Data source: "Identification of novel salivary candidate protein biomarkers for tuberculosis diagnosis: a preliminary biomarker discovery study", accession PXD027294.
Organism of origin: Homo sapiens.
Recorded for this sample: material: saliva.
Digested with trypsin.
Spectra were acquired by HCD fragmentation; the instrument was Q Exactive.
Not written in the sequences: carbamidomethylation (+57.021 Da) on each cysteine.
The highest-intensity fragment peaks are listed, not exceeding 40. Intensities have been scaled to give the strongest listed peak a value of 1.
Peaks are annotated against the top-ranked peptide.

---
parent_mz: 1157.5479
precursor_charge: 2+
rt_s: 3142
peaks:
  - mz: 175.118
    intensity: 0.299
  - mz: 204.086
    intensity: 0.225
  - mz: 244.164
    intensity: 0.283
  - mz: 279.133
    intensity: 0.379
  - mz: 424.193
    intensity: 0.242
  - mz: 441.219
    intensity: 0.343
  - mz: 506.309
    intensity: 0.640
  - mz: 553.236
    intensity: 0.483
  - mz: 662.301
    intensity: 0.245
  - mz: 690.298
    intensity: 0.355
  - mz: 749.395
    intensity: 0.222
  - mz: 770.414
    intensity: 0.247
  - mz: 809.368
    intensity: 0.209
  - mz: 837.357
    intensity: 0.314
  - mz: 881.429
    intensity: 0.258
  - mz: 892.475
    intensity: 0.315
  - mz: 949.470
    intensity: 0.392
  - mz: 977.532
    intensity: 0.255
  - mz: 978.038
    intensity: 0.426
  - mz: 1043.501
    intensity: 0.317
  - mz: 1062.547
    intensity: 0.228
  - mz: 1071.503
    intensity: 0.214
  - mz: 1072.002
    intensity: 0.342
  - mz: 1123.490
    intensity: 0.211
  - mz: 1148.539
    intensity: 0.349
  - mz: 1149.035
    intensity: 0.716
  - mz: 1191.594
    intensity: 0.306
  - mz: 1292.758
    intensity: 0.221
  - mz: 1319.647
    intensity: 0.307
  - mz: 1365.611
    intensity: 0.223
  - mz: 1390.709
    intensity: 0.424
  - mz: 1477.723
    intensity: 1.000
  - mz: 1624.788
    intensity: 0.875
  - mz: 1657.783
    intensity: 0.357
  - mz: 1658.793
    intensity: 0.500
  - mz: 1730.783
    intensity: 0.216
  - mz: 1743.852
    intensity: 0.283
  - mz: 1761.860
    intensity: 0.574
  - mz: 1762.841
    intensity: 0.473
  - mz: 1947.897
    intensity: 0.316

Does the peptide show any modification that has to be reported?
No modification to report.

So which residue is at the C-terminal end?
Residue: arginine (R).

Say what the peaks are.
175.118 [y(1) +R] | 506.309 [y(4) +AFL] | 749.395 [y(6) +QD] | 949.470 [y(8) +AE] | 1062.547 [y(9) +L] | 1191.594 [y(10) +E] | 1319.647 [y(11) +Q] | 1390.709 [y(12) +A] | 1477.723 [y(13) +S] | 1624.788 [y(14) +F] | 1761.860 [y(15) +H] | 881.429 [y(15)^2+] | 1947.897 [y(17) +GE] | 1071.503 [y(19)^2+ +GH] | 424.193 [b(5)] | 553.236 [b(6) +E] | 690.298 [b(7) +H] | 837.357 [b(8) +F] | 1123.490 [b(11) +SAQ] | 1365.611 [b(13) +EL] | 1743.852 [y(15)-H2O] | 662.301 [a(7)] | 809.368 [a(8)] | 1148.539 [precursor-H2O^2+] | 1149.035 [precursor-NH3^2+] | 1072.002 [y(19)^2+ isotope]

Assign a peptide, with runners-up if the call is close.
ATGHGEHFSAQELAEQDAFLR - 0.99

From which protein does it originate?
Uridylate-specific endoribonuclease (ENDOU, P21128), residues 212 to 232.

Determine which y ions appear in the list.
y1, y4, y6, y8, y9, y10, y11, y12, y13, y14, y15, y17 and y19.

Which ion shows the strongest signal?
m/z 1477.723 is identified as y(13), representing the last 13 residues (SAQELAEQDAFLR), charge 1+.

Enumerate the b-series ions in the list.
b5, b6, b7, b8, b11 and b13.